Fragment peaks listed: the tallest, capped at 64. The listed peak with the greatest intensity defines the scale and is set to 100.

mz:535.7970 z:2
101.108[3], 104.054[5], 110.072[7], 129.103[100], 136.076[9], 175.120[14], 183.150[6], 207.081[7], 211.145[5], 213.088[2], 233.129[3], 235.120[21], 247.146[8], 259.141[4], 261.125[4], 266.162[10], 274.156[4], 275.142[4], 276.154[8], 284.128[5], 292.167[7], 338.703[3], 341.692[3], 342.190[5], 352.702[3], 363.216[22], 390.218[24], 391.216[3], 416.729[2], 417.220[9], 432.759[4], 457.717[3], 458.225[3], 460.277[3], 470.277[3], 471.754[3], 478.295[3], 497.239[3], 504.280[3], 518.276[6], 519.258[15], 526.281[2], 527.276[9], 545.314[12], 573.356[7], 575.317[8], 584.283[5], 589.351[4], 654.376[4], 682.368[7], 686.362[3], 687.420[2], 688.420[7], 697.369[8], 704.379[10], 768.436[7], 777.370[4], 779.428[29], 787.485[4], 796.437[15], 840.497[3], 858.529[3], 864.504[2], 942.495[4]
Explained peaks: 207.081 -> y2 +MG | 417.220 -> y4 +PI | 545.314 -> y5 +K | 682.368 -> y6 +H | 341.692 -> y6²⁺ | 779.428 -> y7 +P | 390.218 -> y7²⁺ | 942.495 -> y8 +Y | 471.754 -> y8²⁺ | 292.167 -> b2 +KY | 526.281 -> b4 +PH | 654.376 -> b5 +K | 864.504 -> b7 +PI | 432.759 -> b7²⁺ | 274.156 -> b2-H2O | 275.142 -> b2-NH3 | 101.108 -> a1 | 527.276 -> precursor-NH3²⁺ | 363.216 -> int(PHK) | 573.356 -> int(PHKPI) | 104.054 -> immonium M | 110.072 -> immonium H | 136.076 -> immonium Y
Call: KYPHKPIMG - 0.99
Monoisotopic mass: 1069.5743 Da; Mass error: +4.8 ppm; Cleavages seen: 6 of 8; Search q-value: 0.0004; Source protein: Acetyltransferase (SAMN02745219_01243, A0A1M6ELP2); Position in protein: 373-381; Observed mass: 1069.579 Da; Peptide ends: one end was not made by the enzyme

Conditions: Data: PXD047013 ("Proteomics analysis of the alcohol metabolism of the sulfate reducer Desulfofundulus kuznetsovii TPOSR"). The sample derives from Desulfofundulus sp. TPOSR. Recorded for this sample: strain: TPOSR (DSM 110707); genome: GCF_011393055.1; material: cells; time: mid-exponential phase. Digested with trypsin. Instrument: Orbitrap Exploris 480; fragmentation: HCD.